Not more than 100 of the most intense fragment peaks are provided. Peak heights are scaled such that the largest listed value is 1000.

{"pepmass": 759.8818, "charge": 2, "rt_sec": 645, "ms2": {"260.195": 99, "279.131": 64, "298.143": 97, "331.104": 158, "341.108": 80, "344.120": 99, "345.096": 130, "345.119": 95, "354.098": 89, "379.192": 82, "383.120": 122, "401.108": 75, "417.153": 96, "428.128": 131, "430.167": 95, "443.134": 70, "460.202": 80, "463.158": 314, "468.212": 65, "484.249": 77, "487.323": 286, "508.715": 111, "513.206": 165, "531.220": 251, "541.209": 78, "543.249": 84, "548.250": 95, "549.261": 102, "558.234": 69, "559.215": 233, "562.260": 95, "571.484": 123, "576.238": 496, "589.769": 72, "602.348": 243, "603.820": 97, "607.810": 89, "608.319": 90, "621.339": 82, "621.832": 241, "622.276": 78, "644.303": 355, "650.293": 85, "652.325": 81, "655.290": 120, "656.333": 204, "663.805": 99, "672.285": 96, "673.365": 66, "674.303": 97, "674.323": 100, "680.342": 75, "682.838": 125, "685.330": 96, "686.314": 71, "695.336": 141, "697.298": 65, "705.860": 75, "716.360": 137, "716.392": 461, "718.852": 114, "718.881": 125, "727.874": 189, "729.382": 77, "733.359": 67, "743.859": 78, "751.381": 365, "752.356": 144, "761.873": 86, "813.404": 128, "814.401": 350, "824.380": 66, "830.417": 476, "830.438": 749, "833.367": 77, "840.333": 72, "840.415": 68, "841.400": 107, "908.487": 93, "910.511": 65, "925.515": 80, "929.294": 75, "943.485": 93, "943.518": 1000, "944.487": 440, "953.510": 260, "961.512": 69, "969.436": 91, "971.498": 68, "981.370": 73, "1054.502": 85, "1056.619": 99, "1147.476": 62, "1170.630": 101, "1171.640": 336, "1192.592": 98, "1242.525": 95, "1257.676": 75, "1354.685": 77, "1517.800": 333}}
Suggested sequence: M[+15.9949]NSNILNNDNLLK (99%)
Precursor mass error: -1.1 ppm; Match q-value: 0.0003; Protein: AP2 domain transcription factor, putative (PBANKA_0909600, A0A509APM3); Residues: 1633-1645; Species: Plasmodium berghei; Neutral mass: 1517.749 Da; Order not fixed by the main ion series: M1-N2, N10-L11, L12-K13
Peaks accounted for:
260.195 → y2
331.104 → b3-18
344.120 → int NND
463.158 → b4
487.323 → y4
548.250 → a5
558.234 → b5-18
559.215 → b5-17
576.238 → b5
602.348 → y5
716.392 → y6
813.404 → y7-17
830.438 → y7
925.515 → y8-18
943.518 → y8
1170.630 → y10
1242.525 → b11-17
1257.676 → y11
1354.685 → y12-17

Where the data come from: Digested with trypsin.